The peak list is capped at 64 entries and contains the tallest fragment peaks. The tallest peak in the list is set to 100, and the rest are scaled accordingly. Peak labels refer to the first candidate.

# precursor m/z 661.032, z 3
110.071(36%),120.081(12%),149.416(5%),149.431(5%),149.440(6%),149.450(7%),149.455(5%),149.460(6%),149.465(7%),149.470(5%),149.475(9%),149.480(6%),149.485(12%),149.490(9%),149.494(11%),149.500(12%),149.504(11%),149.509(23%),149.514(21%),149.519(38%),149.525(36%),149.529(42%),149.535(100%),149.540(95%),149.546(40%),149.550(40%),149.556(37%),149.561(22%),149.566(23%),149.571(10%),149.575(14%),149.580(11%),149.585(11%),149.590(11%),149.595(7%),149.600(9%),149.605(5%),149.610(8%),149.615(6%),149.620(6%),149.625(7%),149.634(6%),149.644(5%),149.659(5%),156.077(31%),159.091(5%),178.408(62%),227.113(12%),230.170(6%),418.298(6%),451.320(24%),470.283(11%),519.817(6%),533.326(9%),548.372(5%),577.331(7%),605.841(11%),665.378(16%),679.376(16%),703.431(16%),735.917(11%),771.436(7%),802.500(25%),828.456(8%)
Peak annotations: y1+ = 156.08 | y2+ = 227.11 | b1+ = 418.30 | b2+ = 533.33 | b4+ = 703.43 | b5+ = 802.50 | b6++ = 470.28 | b7++ = 519.82 | b8++ = 577.33 | b9++ = 605.84 | b10++ = 679.38 | b11++ = 735.92 | b12++ = 771.44 | b13++ = 828.46 | Imm-H = 110.07 | Imm-F = 120.08
Top candidate: [TMTpro]-IDLGVHVDGFIANVAH
Chance of being right: 99%
Other candidates: -
Modified residues: a TMTpro tag on the N-terminus
Monoisotopic mass: 1980.0754 Da
Share of listed intensity explained: 21%
Bond coverage: 14 of 15
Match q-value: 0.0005
Neutral mass: 1980.074 Da
Specificity: one end was not made by the enzyme
Order not fixed by the main ion series: L3-G4

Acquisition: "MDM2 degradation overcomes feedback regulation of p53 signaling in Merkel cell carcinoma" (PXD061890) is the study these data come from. Sample from Homo sapiens. Enzymatic digestion was performed using trypsin. Instrument and fragmentation method: Orbitrap Fusion Lumos, HCD.